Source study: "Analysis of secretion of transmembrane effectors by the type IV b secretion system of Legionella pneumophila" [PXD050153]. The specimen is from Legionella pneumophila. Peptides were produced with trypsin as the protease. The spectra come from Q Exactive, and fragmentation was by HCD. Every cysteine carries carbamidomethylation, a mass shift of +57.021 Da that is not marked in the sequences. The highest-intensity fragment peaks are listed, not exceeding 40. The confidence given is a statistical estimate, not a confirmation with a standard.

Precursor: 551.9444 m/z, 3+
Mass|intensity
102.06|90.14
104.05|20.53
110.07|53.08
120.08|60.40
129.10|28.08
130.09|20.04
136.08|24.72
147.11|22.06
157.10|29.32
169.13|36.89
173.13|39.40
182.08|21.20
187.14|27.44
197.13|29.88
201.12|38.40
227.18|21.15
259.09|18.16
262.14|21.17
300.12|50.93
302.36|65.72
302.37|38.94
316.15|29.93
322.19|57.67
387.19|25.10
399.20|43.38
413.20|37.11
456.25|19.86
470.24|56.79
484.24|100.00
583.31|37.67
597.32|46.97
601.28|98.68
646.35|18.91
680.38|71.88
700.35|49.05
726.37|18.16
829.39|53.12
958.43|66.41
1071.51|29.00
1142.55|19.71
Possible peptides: {"VPSDLAIEEVMAHDK": "99%"}
PTMs: none | Calculated monoisotopic mass: 1652.8080 Da | Mass error: +2.1 ppm | Explained intensity: 66% | Backbone bonds with an ion: 11 of 14 | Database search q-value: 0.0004 | Stretches of unproven order: V1-P2, S3-L5
What each peak is: 102.06 [imm. E] | 104.05 [imm. M] | 110.07 [imm. H] | 129.10 [y1-H2O] | 130.09 [y1-NH3] | 147.11 [y1] | 169.13 [a2] | 197.13 [b2] | 259.09 [internal EE] | 262.14 [y2] | 300.12 [internal PSD] | 316.15 [internal SDL] | 387.19 [internal SDLA] | 399.20 [y3] | 413.20 [internal PSDL] | 470.24 [y4] | 484.24 [internal PSDLA] | 583.31 [b6] | 597.32 [internal PSDLAI] | 601.28 [y5] | 700.35 [y6] | 829.39 [y7] | 958.43 [y8] | 1071.51 [y9] | 1142.55 [y10]